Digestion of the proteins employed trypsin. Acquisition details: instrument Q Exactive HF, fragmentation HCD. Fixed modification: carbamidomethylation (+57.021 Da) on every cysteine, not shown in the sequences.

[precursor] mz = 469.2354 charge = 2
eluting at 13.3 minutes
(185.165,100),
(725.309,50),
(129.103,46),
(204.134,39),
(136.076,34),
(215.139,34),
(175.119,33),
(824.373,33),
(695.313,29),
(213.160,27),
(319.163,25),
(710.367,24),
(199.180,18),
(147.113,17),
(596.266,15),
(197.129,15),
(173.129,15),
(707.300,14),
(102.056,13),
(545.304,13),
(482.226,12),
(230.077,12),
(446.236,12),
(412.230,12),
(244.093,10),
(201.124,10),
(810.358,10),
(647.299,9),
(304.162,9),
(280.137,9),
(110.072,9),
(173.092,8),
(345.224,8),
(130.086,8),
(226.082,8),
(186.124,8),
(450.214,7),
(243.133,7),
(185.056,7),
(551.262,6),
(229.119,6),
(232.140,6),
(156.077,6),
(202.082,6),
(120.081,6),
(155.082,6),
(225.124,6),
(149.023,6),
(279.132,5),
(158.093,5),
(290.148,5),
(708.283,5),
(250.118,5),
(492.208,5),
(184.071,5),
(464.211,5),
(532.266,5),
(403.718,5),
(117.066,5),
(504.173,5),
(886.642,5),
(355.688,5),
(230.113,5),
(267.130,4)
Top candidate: IVENYDGK [confident, 99%]
PTMs: none | Chemical formula: C41H64N10O15 | Mass error: +1.1 ppm | Order not shown by the fragments: none
Matched peaks: 185.165 (a(2)) | 725.309 (y(6)) | 129.103 (y(1)-H2O) | 204.134 (y(2)) | 136.076 (immonium Y) | 824.373 (y(7)) | 213.160 (b(2)) | 319.163 (y(3)) | 147.113 (y(1)) | 596.266 (y(5)) | 707.300 (y(6)-H2O) | 102.056 (immonium E) | 482.226 (y(4)) | 244.093 (internal EN) | 201.124 (internal VE-CO) | 130.086 (y(1)-NH3) | 226.082 (internal EN-H2O) | 186.124 (y(2)-H2O) | 229.119 (internal VE) | 708.283 (y(6)-NH3) | 464.211 (y(4)-H2O)